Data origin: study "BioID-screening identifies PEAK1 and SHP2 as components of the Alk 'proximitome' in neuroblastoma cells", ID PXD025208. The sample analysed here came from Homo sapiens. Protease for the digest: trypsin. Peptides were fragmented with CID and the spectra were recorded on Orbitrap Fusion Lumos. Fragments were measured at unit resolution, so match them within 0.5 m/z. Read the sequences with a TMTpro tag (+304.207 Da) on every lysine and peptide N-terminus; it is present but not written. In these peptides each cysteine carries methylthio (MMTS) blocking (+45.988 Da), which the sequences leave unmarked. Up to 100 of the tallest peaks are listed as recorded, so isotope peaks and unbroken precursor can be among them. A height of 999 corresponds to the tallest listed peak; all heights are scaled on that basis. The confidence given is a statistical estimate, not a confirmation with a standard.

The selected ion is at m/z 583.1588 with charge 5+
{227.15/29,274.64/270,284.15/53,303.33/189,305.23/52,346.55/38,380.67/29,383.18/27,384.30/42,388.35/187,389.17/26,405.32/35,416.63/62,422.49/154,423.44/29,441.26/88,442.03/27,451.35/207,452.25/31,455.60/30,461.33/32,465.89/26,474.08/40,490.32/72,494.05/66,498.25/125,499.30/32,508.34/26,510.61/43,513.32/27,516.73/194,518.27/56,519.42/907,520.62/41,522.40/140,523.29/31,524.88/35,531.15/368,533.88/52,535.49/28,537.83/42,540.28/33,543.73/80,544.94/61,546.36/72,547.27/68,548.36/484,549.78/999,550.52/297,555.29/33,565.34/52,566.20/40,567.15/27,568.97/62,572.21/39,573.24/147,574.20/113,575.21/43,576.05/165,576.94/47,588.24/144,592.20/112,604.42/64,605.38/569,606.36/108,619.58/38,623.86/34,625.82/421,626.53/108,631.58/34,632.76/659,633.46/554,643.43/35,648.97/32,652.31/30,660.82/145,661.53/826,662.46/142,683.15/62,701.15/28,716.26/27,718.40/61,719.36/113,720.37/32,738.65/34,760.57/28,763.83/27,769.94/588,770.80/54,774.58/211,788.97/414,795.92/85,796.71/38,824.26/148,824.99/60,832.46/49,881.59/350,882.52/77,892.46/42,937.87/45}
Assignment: LEGDLKGPEVDIKGPK
How sure: very strong
PTMs: only the fixed ones
Molecular formula: C107[13C]28H227N23[15N]8O37
Theoretical neutral mass: 2910.7536 Da
Matched intensity: 51%
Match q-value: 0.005
From protein: Neuroblast differentiation-associated protein AHNAK (AHNAK, Q09666)
Residues: 3568-3583
Taxon: Homo sapiens
Precursor neutral mass: 2910.758 Da
Fragment matches:
y2^2 or b2^2: 274.64
y3^2: 303.33
y1: 451.35
y1 isotope: 452.25
a2 or y4^2: 519.42
y9^3: 531.15
y2: 548.36
y5^2: 576.05
b3: 604.42
y3: 605.38
y3 isotope: 606.36
b6^2: 632.76
b7^2: 661.53
b4: 719.36
b4 isotope: 720.37
b13^3: 769.94
b9^2: 774.58
b14^3: 788.97
y9^2: 795.92
b10^2: 824.26
b5: 832.46
b11^2: 881.59